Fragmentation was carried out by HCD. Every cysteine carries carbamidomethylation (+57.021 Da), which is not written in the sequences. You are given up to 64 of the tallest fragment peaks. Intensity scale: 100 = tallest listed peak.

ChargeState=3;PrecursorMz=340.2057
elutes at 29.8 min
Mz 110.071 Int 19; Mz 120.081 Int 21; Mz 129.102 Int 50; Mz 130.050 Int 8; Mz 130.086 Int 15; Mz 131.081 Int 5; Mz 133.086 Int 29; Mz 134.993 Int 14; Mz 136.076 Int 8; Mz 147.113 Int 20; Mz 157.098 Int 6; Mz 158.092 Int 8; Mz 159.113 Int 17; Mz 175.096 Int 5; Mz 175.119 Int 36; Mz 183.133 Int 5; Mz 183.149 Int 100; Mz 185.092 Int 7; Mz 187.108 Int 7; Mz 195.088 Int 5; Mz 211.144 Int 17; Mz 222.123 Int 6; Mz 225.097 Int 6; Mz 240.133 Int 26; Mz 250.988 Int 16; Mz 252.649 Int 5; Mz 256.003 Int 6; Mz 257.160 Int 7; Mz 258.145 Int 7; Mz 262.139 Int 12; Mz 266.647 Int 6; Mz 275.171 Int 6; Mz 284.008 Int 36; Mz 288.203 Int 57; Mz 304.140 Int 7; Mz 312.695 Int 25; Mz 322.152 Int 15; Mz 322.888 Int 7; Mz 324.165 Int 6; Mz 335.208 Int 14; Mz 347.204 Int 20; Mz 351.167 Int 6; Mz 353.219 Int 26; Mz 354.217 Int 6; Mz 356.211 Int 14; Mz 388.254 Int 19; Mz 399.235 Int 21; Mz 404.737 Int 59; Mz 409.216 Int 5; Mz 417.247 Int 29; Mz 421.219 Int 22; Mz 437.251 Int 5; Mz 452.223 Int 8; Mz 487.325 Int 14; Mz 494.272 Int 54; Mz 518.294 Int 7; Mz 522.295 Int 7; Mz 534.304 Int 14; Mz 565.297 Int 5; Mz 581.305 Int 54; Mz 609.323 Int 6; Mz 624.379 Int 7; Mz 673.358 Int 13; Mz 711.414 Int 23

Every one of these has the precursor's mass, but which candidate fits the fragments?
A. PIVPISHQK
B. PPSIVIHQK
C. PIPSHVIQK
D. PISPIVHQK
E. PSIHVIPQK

The answer is PIPSHVIQK, option C. Matching the b and y ions to the spectrum gives 4 for A, 4 for B, 11 for C, 6 for D and 4 for E.

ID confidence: 0.99
Fragment assignments: y1 +K 147.113, y2 +Q 275.171, y3 +I 388.254, y4 +V 487.325, y5 +H 624.379, y5²⁺ 312.695, y6 +S 711.414, y6²⁺ 356.211, y7²⁺ +P 404.737, b2 +PI 211.144, b5²⁺ +PSH 266.647, y1-H2O 129.102, y1-NH3 130.086, y2-H2O 257.160, y2-NH3 258.145, y6-H2O²⁺ 347.204, a2 183.149, PSH-H2O internal 304.140, PSH internal 322.152, SHV internal 324.165, PSHV internal 421.219, SHVI internal 437.251, PSHVI internal 534.304, immonium H 110.071